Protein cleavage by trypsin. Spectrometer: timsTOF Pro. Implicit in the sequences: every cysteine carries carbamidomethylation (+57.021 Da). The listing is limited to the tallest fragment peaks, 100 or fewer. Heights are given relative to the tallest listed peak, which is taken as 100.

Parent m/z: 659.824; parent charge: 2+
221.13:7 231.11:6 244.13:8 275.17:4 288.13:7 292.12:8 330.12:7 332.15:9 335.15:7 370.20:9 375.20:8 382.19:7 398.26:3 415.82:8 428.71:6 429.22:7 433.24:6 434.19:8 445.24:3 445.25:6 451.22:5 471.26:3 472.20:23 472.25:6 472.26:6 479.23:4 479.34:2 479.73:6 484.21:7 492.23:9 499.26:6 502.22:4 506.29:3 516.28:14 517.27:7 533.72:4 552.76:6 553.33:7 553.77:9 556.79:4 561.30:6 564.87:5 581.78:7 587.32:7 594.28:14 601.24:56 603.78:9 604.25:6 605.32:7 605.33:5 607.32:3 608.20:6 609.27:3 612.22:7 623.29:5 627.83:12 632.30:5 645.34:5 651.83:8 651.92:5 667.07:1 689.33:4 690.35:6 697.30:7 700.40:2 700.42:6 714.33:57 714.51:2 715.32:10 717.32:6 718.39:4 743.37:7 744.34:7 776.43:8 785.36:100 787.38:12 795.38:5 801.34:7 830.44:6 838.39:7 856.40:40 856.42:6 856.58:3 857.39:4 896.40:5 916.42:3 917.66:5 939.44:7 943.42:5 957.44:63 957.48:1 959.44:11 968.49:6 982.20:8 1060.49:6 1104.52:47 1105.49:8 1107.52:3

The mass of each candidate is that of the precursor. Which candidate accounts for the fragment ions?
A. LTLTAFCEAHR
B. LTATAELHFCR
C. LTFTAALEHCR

C, LTFTAALEHCR. Count of matched b and y ions: 2 for A, 4 for B and 11 for C.

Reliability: confident, 99%
Ion assignments:
785.36: y6+
957.44: y8+
714.33: y5+
601.24: y4+
1104.52: y9+
856.40: y7+
472.20: y3+
594.28: y10-H2O++
516.28: b5-H2O+
244.13: TAA internal
697.30: y5-NH3+
587.32: b6-H2O+
838.39: y7-H2O+
939.44: y8-H2O+
335.15: y2+
552.76: y9++
445.25: b4-H2O+
428.71: y7++
605.33: b6+
479.23: y8++
700.40: b7-H2O+